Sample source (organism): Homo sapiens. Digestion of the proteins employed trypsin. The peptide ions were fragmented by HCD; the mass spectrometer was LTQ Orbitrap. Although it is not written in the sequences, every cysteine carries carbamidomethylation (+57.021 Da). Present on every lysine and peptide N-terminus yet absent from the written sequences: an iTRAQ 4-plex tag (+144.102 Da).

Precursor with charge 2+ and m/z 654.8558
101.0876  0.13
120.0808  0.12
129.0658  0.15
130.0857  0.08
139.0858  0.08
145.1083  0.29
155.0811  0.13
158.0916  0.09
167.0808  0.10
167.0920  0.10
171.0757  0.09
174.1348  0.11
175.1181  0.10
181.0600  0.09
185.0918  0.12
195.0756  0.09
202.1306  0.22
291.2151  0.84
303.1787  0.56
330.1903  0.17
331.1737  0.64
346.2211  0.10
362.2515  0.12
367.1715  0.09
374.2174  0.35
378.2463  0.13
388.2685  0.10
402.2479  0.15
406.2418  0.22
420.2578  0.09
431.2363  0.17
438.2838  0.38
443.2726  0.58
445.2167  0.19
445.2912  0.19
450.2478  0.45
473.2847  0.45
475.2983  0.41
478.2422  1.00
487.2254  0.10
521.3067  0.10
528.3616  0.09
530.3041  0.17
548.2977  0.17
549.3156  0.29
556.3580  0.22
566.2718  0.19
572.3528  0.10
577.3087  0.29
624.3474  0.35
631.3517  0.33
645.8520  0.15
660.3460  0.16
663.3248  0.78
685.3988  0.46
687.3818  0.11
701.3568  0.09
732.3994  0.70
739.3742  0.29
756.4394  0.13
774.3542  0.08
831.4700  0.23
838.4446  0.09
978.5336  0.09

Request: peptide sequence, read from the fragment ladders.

For precursor m/z 654.8558 and charge 2+: neutral mass 1307.697 Da.

y ladder from the C-terminus, baseline water + proton = 19.018:
y1 175.1181: +156.1003 = R
y2 303.1787: +128.0606 = Q
y3 431.2363: +128.0576 = Q
y4 530.3041: +99.0678 = V
y5 631.3517: +101.0476 = T
y6 732.3994: +101.0477 = T
y7 831.4700: +99.0706 = V
y8 978.5336: +147.0636 = F
Between the last y ion and the whole peptide (MH+): 330.17 = a gap consistent with W, or A + D, or E + G, after taking off the terminal +144.10

Start at 1.007 (a proton) and follow the b series from the N-terminus:
b1 202.1306: +201.1233 = G with the terminal +144.10
b2 331.1737: +129.0431 = E
b3 478.2422: +147.0685 = F
b4 577.3087: +99.0665 = V

The spectrum matches GEFVTTVQQR, whose calculated mass is 1307.696 Da.

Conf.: 99%
Annotated peaks: F immonium 120.0808, intact tag 145.1083, y1-NH3 158.0916, a1 174.1348, y1 175.1181, b1 202.1306, y2 303.1787, b2 331.1737, y3 431.2363, a3 450.2478, b3 478.2422, y4 530.3041, a4 549.3156, b4 577.3087, y5 631.3517, precursor-H2O++ 645.8520, b5-H2O 660.3460, y6 732.3994, y7 831.4700, y8 978.5336